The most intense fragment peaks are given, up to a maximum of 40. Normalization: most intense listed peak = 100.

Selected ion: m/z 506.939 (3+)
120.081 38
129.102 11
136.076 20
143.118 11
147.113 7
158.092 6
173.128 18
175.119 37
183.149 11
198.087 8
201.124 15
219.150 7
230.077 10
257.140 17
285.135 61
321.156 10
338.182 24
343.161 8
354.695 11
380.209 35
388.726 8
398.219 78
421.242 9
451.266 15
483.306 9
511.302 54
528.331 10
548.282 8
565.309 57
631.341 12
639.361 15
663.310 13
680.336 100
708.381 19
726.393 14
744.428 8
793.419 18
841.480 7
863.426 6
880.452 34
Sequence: HFIIQSLDNLYR (confidence 99%)
Explained intensity: 87%; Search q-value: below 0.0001; Protein: Tyrosine-protein kinase Fes/Fps (FES, P07332); Position in protein: 503-514; Measured neutral mass: 1517.795 Da; Order not fixed by the main ion series: H1-F2
Fragment annotation: Imm-F (120.08), Imm-Y (136.08), y_1-NH3 (158.09), internal SL-CO (173.13), y_1 (175.12), internal SL (201.12), internal DN (230.08), a_2 (257.14), b_2 (285.14), y_2-NH3 (321.16), y_2 (338.18), internal LDN (343.16), b_6-H2O++ (354.70), b_3-H2O (380.21), b_3 (398.22), y_3 (451.27), a_4 (483.31), b_4 (511.30), y_4-NH3 (548.28), y_4 (565.31), b_5 (639.36), y_5-NH3 (663.31), y_5 (680.34), b_6-H2O (708.38), b_6 (726.39), y_6 (793.42), y_7-NH3 (863.43), y_7 (880.45)

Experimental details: Organism of origin: Homo sapiens. The study asks how acute myeloid leukemia cells become resistant to venetoclax and gilteritinib, with RAS pathway stimulation as the suspected cause. Kinome profiling by multiplexed kinase inhibitor bead enrichment compared MOLM-14 cells with wild type or G12C-mutant NRAS, either treatment-naive or venetoclax resistant. Protease: trypsin. Run on Q Exactive HF, fragmented with HCD.